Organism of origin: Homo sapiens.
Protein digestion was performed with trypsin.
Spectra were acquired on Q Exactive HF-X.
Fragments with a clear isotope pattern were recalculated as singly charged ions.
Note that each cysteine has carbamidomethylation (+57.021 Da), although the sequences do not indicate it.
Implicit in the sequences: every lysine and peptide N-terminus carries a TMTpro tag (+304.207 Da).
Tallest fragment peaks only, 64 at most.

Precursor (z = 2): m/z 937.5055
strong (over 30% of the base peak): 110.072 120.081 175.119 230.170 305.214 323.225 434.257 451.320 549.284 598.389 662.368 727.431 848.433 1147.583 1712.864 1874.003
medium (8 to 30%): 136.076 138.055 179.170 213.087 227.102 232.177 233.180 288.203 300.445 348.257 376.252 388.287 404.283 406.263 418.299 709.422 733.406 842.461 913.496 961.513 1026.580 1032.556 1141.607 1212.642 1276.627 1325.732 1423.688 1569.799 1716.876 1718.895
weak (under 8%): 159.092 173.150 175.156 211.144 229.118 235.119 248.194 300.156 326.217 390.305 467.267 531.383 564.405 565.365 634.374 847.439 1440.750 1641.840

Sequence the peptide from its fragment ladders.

Given a precursor m/z of 937.5055 and a charge of 2+, the neutral mass equals 1872.996 Da.

The y series goes from the C-terminus, and its starting value is water plus a proton (19.018):
y1 451.320: +432.302 = K(+304.21)
y2 598.389: +147.069 = F
y3 727.431: +129.042 = E
y4 842.461: +115.030 = D
y5 913.496: +71.035 = A
y6 1026.580: +113.084 = L/I
y7 1141.607: +115.027 = maybe D
y8 1212.642: +71.035 = A
y9 1325.732: +113.090 = L/I
y10 1440.750: +115.018 = D
The gap from the last y ion to the whole peptide (MH+) is 433.25, which corresponds to E with the terminal +304.21

b series | from N-terminus | start H+ (1.007):
b1 434.257: +433.250 = E with the terminal +304.21
b2 549.284: +115.027 = D
b3 662.368: +113.084 = L/I
b4 733.406: +71.038 = A
b5 848.433: +115.027 = maybe D
b6 961.513: +113.080 = L/I
b7 1032.556: +71.043 = A
b8 1147.583: +115.027 = D
b9 1276.627: +129.044 = E
b10 1423.688: +147.061 = F
The last b ion falls 432.31 short of MH+ minus water, which corresponds to K(+304.21)

These steps get as far as EDLA{115.027}LADEFK, leaving the gaps open. L stands for leucine or isoleucine, which have the same mass.

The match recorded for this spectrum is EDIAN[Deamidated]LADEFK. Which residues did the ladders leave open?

N[Deamidated] accounts for the 115.027 gap (calc. 115.027).
Total: 1872.997 Da calculated, 1872.996 Da from the precursor.

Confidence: 99%
Identified fragments: 451.320 y1; 598.389 y2; 727.431 y3; 842.461 y4; 913.496 y5; 1026.580 y6; 1141.607 y7; 1212.642 y8; 1325.732 y9; 1440.750 y10; 434.257 b1; 549.284 b2; 662.368 b3; 733.406 b4; 848.433 b5; 961.513 b6; 1032.556 b7; 1147.583 b8; 1276.627 b9; 1423.688 b10; 709.422 y3-H2O; 406.263 a1; 634.374 a3; 1874.003 prec; 229.118 int DI; 300.156 int DIA; 120.081 imm. F; 305.214 tag ion